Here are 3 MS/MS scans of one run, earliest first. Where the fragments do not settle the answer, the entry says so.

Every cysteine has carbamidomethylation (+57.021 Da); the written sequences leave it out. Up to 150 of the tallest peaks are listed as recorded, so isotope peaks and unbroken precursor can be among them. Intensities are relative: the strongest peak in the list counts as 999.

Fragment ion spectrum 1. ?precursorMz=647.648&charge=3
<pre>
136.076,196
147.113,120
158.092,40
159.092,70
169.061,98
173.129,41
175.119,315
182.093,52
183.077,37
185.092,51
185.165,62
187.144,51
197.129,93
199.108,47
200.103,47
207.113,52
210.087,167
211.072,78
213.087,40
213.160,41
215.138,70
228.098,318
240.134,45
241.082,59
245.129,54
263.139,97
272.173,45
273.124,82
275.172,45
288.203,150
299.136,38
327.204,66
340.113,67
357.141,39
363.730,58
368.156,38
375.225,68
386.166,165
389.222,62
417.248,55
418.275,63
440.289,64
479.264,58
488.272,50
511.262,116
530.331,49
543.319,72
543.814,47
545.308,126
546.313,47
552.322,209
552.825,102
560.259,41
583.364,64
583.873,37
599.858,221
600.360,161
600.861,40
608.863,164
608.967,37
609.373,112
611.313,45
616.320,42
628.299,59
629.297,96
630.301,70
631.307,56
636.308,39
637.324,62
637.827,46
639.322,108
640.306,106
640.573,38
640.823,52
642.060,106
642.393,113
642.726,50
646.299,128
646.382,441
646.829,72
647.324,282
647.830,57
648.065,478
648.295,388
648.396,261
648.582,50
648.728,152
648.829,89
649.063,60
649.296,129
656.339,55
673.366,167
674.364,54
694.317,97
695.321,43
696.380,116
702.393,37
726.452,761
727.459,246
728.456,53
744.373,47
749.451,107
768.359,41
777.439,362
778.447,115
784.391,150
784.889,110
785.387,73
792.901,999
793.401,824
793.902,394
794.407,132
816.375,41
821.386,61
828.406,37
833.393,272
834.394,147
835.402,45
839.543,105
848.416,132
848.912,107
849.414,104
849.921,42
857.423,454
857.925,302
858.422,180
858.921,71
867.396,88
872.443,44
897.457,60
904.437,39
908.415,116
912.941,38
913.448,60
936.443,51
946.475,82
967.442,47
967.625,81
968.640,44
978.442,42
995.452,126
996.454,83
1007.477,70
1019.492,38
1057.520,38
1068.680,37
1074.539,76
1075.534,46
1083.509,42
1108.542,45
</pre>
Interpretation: [Acetyl]-GQEPARADQLCQQELR - likely
Precursor neutral mass: 1939.922 Da
Peak labels:
- y1-NH3, 158.092
- y1, 175.119
- a2, 200.103
- b2-H2O, 210.087
- b2-NH3, 211.072
- b2, 228.098
- y2, 288.203
- b3-NH3, 340.113
- b3, 357.141
- internal QQE-H2O, 368.156
- internal QQE, 386.166
- y3, 417.248
- internal PARAD, 511.262
- y4, 545.308
- y4 isotope, 546.313
- internal PARADQ, 639.322
- y5-NH3, 656.339
- y5, 673.366
- y5 isotope, 674.364
- y12++, 744.373
- y13-NH3++, 784.391
- y13-NH3++ isotope, 784.889
- y13-NH3++ 2nd isotope, 785.387
- y13++, 792.901
- y13++ isotope, 793.401
- y13++ 2nd isotope, 793.902
- y13++ 3rd isotope, 794.407
- y6-NH3, 816.375
- y6, 833.393
- y6 isotope, 834.394
- y6 2nd isotope, 835.402
- y14-H2O++, 848.416
- y14-H2O++ isotope, 848.912
- y14-H2O++ 2nd isotope, 849.414
- y14-H2O++ 3rd isotope, 849.921
- y14++, 857.423
- y14++ isotope, 857.925
- y14++ 2nd isotope, 858.422
- y14++ 3rd isotope, 858.921
- b8, 867.396
- y15-NH3++, 912.941
- y15-NH3++ isotope, 913.448
- y7, 946.475
- b9, 995.452
- b9 isotope, 996.454
- y8-NH3, 1057.520
- y8, 1074.539
- y8 isotope, 1075.534
- b10, 1108.542

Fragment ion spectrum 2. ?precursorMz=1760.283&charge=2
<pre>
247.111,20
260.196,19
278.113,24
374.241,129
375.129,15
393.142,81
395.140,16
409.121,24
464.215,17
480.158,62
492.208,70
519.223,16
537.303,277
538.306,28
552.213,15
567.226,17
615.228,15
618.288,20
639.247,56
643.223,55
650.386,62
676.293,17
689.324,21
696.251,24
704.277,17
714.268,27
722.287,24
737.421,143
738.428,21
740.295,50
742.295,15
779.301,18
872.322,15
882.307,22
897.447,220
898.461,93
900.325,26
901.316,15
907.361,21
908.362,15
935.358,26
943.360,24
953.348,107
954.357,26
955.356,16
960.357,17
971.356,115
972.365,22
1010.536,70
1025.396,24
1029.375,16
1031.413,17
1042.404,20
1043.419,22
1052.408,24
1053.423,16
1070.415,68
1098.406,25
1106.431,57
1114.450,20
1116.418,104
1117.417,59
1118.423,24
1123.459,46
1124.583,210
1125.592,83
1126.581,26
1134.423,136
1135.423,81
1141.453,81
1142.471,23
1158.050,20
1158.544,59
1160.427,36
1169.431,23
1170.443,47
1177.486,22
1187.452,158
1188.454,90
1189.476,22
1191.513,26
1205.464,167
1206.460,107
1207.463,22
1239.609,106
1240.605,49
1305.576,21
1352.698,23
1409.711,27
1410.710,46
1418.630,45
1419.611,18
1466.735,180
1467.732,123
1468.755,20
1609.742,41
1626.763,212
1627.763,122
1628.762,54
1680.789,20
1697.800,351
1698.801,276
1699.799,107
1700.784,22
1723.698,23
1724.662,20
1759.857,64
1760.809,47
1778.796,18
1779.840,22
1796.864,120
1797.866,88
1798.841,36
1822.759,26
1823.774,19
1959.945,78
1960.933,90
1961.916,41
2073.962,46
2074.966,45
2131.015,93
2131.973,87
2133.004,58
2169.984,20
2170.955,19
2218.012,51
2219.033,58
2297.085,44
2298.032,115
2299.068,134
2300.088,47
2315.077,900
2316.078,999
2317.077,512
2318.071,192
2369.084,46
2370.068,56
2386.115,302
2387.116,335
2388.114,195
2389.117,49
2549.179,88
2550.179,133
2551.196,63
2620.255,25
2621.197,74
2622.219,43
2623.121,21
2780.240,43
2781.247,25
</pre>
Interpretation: SSW[Dioxidation]VM[Oxidation]TCAYAPSGNYVACGGLDNICSIYNLK - very likely
Calculated monoisotopic mass: 3518.5251 Da
Explained intensity: 84%
Precursor neutral mass: 3518.551 Da
Peak labels:
- internal VM[Oxidation], 247.111
- y2, 260.196
- internal NY, 278.113
- y3, 374.241
- b3-H2O, 375.129
- b3, 393.142
- internal CAY, 395.140
- internal M[Oxidation]TC, 409.121
- a4, 464.215
- internal M[Oxidation]TCA, 480.158
- b4, 492.208
- internal PSGNY, 519.223
- y4, 537.303
- y4 isotope, 538.306
- internal SW[Dioxidation]VM[Oxidation], 552.213
- internal PSGNYV, 618.288
- b5, 639.247
- y5, 650.386
- b6-CH4SO, 676.293
- b6-H2O, 722.287
- y6, 737.421
- y6 isotope, 738.428
- b6, 740.295
- b7-H2O, 882.307
- y7, 897.447
- b7, 900.325
- b8-CH4SO, 907.361
- b8-CH4SO isotope, 908.362
- b8-H2O, 953.348
- b8-H2O isotope, 954.357
- b8-H2O 2nd isotope, 955.356
- b8, 971.356
- b8 isotope, 972.365
- y8, 1010.536
- a9, 1106.431
- b9-H2O, 1116.418
- b9-H2O isotope, 1117.417
- b9-H2O 2nd isotope, 1118.423
- y9, 1124.583
- y9 isotope, 1125.592
- b9, 1134.423
- b9 isotope, 1135.423
- y21++, 1158.050
- b10-H2O, 1187.452
- b10-H2O isotope, 1188.454
- b10, 1205.464
- b10 isotope, 1206.460
- b10 2nd isotope, 1207.463
- y10, 1239.609
- y10 isotope, 1240.605
- y11, 1352.698
- y12, 1409.711
- y12 isotope, 1410.710
- y13, 1466.735
- y13 isotope, 1467.732
- y14-NH3, 1609.742
- y14, 1626.763
- y14 isotope, 1627.763
- y14 2nd isotope, 1628.762
- y15-NH3, 1680.789
- y15, 1697.800
- y15 isotope, 1698.801
- y15 2nd isotope, 1699.799
- b15, 1723.698
- y16-NH3, 1779.840
- y16, 1796.864
- y16 isotope, 1797.866
- b16, 1822.759
- b16 isotope, 1823.774
- y17, 1959.945
- y17 isotope, 1960.933
- y18, 2073.962
- y18 isotope, 2074.966
- y19, 2131.015
- y20, 2218.012
- y20 isotope, 2219.033
- y21-H2O, 2297.085
- y21-NH3, 2298.032
- y21, 2315.077
- y21 isotope, 2316.078
- y21 2nd isotope, 2317.077
- y21 3rd isotope, 2318.071
- y22-NH3, 2369.084
- y22-NH3 isotope, 2370.068
- y22, 2386.115
- y22 isotope, 2387.116
- y22 2nd isotope, 2388.114
- y22 3rd isotope, 2389.117
- y23, 2549.179
- y23 isotope, 2550.179
- y23 2nd isotope, 2551.196
- y24, 2620.255
- b24, 2623.121
- y25, 2780.240
- y25 isotope, 2781.247

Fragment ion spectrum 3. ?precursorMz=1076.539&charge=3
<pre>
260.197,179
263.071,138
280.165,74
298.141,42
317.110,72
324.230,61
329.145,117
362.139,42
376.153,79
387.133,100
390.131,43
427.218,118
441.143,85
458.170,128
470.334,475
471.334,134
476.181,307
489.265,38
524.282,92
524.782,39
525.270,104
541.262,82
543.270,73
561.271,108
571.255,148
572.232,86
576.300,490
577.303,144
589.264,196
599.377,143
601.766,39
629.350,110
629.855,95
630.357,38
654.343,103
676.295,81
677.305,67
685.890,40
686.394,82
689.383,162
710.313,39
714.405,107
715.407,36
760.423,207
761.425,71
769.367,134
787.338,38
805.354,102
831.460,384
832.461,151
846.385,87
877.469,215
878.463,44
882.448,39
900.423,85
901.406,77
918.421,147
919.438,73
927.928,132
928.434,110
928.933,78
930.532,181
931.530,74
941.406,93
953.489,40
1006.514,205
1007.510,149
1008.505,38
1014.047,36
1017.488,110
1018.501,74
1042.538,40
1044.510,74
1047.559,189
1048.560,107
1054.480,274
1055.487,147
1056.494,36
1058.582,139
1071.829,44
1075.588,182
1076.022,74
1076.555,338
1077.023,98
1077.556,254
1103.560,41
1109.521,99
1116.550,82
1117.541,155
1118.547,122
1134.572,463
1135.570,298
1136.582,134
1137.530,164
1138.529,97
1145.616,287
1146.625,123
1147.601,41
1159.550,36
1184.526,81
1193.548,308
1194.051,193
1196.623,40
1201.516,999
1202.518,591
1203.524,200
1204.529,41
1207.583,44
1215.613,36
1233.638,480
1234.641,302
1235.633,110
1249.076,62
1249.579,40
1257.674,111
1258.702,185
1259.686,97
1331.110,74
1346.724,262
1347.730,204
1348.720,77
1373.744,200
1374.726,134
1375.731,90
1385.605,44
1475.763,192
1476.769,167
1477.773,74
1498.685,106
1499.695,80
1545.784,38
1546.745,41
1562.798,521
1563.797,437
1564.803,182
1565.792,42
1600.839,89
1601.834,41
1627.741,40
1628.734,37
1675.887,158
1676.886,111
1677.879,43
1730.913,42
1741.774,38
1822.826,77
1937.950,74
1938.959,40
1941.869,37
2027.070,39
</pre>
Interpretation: [Acetyl]-RSYSSSSGSLM[Oxidation]PSLENLDLSQVAAISNDLK - toss-up
Precursor neutral mass: 3226.595 Da
Peak labels:
- y2, 260.197
- internal SND, 317.110
- internal PSLE, 427.218
- y4, 489.265
- internal PSLEN, 541.262
- y5, 576.300
- y5 isotope, 577.303
- internal PSLENL, 654.343
- y6, 689.383
- b6, 710.313
- y7, 760.423
- y7 isotope, 761.425
- b15-H2O++, 805.354
- y8, 831.460
- y8 isotope, 832.461
- b17++, 927.928
- b17++ isotope, 928.434
- b17++ 2nd isotope, 928.933
- y9, 930.532
- y9 isotope, 931.530
- b9, 941.406
- y19++, 1014.047
- b10, 1054.480
- b10 isotope, 1055.487
- b10 2nd isotope, 1056.494
- y10, 1058.582
- y11, 1145.616
- y11 isotope, 1146.625
- b11, 1201.516
- b11 isotope, 1202.518
- b11 2nd isotope, 1203.524
- b11 3rd isotope, 1204.529
- y12, 1258.702
- y13, 1373.744
- b13, 1385.605
- b14, 1498.685
- b14 isotope, 1499.695
- y15, 1600.839
- y15 isotope, 1601.834
- b15, 1627.741
- b15 isotope, 1628.734
- b16, 1741.774
- y19, 2027.070

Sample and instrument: Species listed for the study: Homo sapiens and Mus musculus. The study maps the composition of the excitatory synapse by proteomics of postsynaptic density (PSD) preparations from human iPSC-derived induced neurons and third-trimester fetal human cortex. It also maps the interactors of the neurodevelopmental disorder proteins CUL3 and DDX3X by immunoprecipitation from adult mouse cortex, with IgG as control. The sample: strain: hiPSC-derived induced neurons; material: induced neurons; time: 3 weeks; extract: postsynaptic density fraction. Proteins were subjected to digestion with trypsin. The mass spectrometer used was Q Exactive, with HCD as the fragmentation method.